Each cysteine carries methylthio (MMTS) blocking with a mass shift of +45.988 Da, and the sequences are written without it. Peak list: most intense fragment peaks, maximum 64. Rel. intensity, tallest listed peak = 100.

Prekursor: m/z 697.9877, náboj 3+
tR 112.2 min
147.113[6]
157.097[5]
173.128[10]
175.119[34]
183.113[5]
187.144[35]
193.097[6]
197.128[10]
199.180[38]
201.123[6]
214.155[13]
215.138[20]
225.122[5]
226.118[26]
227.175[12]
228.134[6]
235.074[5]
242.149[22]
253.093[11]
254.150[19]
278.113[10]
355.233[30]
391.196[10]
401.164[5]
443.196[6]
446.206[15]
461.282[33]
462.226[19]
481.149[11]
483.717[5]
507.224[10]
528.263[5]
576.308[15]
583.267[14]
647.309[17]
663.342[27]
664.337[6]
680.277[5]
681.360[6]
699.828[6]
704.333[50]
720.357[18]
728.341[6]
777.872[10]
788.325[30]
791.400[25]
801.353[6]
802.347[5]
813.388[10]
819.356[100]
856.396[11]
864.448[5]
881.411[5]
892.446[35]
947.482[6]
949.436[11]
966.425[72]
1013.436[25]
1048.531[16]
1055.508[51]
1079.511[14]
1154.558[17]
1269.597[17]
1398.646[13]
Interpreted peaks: y1 = 175.12 | b2 = 235.07 | y3 = 391.20 | b7^2 = 443.20 | y4 = 462.23 | y9^2 = 483.72 | b8^2 = 507.22 | y6 = 647.31 | y7 = 704.33 | b6 = 788.33 | y8-H2O = 801.35 | y8 = 819.36 | b8-CH4SO = 949.44 | y9 = 966.43 | b8 = 1013.44 | y10 = 1079.51
Peptide: M[Oxidation]SYKDFPQLFN[Deamidated]GGQATDR
Probability correct: 0.99
Elemental formula: C91H134N24O31S | Calculated mass: 2090.9368 Da | Mass error: +2.2 ppm | Bonds covered: 11 of 17 | From protein: Dolichyl-diphosphooligosaccharide--protein glycosyltransferase subunit STT3 (STT3, P39007) | Observed mass: 2090.941 Da | Order taken from the database: M1-S2, Y3-F6, G13-Q14, T16-D17

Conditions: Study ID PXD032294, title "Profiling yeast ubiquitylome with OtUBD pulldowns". Biological source: Saccharomyces cerevisiae. Conditions of this sample: material: whole cell lysate, affinity pulldown eluate; medium: YPD; time: mid-exponential phase. The digesting enzyme was trypsin. Mass spectrometer: Q Exactive.